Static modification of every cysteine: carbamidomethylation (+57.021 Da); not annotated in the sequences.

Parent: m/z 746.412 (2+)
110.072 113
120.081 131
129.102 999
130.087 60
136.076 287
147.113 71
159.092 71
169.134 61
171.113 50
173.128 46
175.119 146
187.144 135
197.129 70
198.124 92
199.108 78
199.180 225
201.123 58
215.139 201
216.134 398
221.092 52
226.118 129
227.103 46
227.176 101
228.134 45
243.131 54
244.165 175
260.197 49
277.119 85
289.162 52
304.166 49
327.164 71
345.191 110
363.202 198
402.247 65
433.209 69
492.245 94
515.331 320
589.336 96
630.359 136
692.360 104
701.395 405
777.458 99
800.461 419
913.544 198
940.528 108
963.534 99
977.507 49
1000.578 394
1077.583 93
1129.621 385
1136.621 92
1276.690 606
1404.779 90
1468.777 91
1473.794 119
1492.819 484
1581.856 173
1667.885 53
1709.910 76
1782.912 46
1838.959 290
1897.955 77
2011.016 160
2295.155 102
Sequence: SKFESLVADLINR, probability 99%
Molecular formula: C66H110N18O21 | Calculated mass: 1490.8093 Da | Matched intensity: 50% | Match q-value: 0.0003 | Source protein: Stress-70 protein, mitochondrial (NEMVEDRAFT_v1g86017, A7RLN7) | Protein positions: 308-320 | Protein's organism: Nematostella vectensis | Observed mass: 1490.809 Da | Stretches of unproven order: none
Ion assignments:
110.072 113 ?
120.081 131 F immonium
129.102 999 ?
130.087 60 ?
136.076 287 ?
147.113 71 ?
159.092 71 ?
169.134 61 ?
171.113 50 internal VA
173.128 46 internal SL-CO
175.119 146 y1+
187.144 135 ?
197.129 70 ?
198.124 92 b2-H2O+
199.108 78 b2-NH3+
199.180 225 internal LI-CO
201.123 58 internal SL
215.139 201 ?
216.134 398 b2+
221.092 52 ?
226.118 129 ?
227.103 46 ?
227.176 101 internal LI
228.134 45 internal IN
243.131 54 ?
244.165 175 ?
260.197 49 ?
277.119 85 internal FE
289.162 52 y2+
304.166 49 ?
327.164 71 ?
345.191 110 b3-H2O+
363.202 198 b3+
402.247 65 y3+
433.209 69 ?
492.245 94 b4+
515.331 320 y4+
589.336 96 ?
630.359 136 y5+
692.360 104 b6+
701.395 405 y6+
777.458 99 ?
800.461 419 y7+
913.544 198 y8+
940.528 108 ?
963.534 99 ?
977.507 49 ?
1000.578 394 y9+
1077.583 93 ?
1129.621 385 y10+
1136.621 92 ?
1276.690 606 y11+
1404.779 90 y12+
1468.777 91 ?
1473.794 119 ?
1492.819 484 ?
1581.856 173 ?
1667.885 53 ?
1709.910 76 ?
1782.912 46 ?
1838.959 290 ?
1897.955 77 ?
2011.016 160 ?
2295.155 102 ?

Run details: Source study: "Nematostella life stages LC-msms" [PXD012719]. Source species: Nematostella vectensis. The protease here was trypsin. MS/MS acquired on Q Exactive. Processing: isotope clusters collapsed and converted to charge 1; other peaks left as measured.